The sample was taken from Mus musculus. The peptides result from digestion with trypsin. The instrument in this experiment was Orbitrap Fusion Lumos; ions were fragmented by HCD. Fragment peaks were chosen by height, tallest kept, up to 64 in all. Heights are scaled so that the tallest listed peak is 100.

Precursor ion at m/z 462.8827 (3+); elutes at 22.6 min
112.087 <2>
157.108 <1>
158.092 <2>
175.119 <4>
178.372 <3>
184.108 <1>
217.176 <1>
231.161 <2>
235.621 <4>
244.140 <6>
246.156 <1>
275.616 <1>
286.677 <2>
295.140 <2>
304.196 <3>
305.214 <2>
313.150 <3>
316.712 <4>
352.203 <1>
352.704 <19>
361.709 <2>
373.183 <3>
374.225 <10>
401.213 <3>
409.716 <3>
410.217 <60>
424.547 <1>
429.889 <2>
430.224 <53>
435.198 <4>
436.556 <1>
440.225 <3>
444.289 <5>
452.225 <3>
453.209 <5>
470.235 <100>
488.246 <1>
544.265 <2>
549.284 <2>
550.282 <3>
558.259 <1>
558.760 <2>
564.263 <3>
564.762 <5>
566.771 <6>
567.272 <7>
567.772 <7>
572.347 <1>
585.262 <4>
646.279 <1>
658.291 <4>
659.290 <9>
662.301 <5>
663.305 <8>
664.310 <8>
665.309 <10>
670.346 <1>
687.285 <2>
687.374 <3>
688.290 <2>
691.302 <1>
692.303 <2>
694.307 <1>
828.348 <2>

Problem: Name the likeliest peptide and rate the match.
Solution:
1. (+304.21)-RQDDPES(+79.97)R (0.99)

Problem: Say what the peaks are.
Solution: 175.119 is y1+; 231.161 is b1++; 352.704 is b3++; 410.217 is b4++; 157.108 is y1-H2O+; 158.092 is y1-NH3+; 244.140 is y2-H3PO4+; 373.183 is y3-H3PO4+; 470.235 is y4-H3PO4+; 235.621 is y4-H3PO4++; 585.262 is y5-H3PO4+; 828.348 is y7-H3PO4+; 572.347 is b2-NH3+; 286.677 is b2-NH3++; 687.374 is b3-NH3+; 401.213 is b4-H2O++; 430.224 is parent-H3PO4+++; 112.087 is imm. R-NH3; 305.214 is tag ion